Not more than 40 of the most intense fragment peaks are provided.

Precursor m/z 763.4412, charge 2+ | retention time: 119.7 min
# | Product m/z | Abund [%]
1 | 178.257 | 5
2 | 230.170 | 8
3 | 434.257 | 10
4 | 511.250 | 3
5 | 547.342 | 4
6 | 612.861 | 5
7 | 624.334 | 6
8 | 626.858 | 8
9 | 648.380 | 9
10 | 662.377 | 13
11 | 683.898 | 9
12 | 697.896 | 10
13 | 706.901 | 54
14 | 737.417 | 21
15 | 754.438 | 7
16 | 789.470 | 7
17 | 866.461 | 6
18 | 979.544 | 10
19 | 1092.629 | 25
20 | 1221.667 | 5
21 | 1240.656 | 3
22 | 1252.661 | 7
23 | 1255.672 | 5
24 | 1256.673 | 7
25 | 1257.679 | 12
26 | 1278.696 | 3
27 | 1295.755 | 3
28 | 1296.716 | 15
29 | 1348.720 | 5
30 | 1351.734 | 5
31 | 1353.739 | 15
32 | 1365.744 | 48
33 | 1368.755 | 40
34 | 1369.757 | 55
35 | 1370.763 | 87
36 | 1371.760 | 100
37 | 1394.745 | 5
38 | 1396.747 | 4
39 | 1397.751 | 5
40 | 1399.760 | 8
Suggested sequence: (+304.21)-EILEPHLNTR
Certainty: probable
Calculated monoisotopic mass: 1524.8585 Da
Precursor error: +6.1 ppm
Backbone bonds with an ion: 5 of 9
Protein: Serine/threonine-protein kinase ATR (Atr, Q9JKK8)
Protein's organism: Mus musculus
Measured neutral mass: 1524.868 Da
Ions assigned: {"y9": 1092.629, "y6": 737.417, "y8": 979.544, "b1": 434.257, "parent-H2O²⁺": 754.438, "b4": 789.470, "y7": 866.461, "b9": 1351.734, "b2": 547.342}

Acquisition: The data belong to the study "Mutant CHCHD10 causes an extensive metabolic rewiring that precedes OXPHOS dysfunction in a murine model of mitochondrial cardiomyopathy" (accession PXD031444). The material is from Mus musculus. Sample conditions: material: heart. The digestion used trypsin. The peptide ions were fragmented by HCD; the mass spectrometer was Orbitrap Fusion Lumos.